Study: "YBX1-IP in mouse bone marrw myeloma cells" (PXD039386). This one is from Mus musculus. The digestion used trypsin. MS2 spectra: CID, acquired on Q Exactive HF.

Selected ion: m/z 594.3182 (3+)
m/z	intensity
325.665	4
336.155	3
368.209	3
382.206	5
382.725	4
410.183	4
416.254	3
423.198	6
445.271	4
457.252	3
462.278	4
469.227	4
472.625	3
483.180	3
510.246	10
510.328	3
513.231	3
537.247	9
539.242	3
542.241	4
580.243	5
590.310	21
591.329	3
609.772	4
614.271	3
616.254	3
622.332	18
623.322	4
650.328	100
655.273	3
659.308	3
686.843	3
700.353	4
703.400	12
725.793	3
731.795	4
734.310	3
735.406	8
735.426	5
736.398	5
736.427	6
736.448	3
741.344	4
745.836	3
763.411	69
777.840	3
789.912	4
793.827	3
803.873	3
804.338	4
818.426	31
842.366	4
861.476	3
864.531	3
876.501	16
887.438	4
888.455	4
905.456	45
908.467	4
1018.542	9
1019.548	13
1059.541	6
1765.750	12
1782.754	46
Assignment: [Carbamidomethyl]-LHDNLIISDLENTVK
Estimated confidence: 55%
Other contenders: LH[Carbamidomethyl]DNLIISDLENTVK, 15%
Neutral mass: 1779.933 Da
Peak annotations for the leading candidate: [(590.31, "y5"), (703.40, "y6"), (818.43, "y7"), (905.46, "y8"), (1018.54, "y9"), (423.20, "b3"), (537.25, "b4"), (650.33, "b5"), (325.67, "b5(2+)"), (763.41, "b6"), (382.21, "b6(2+)"), (876.50, "b7"), (887.44, "y8-H2O"), (622.33, "a5")]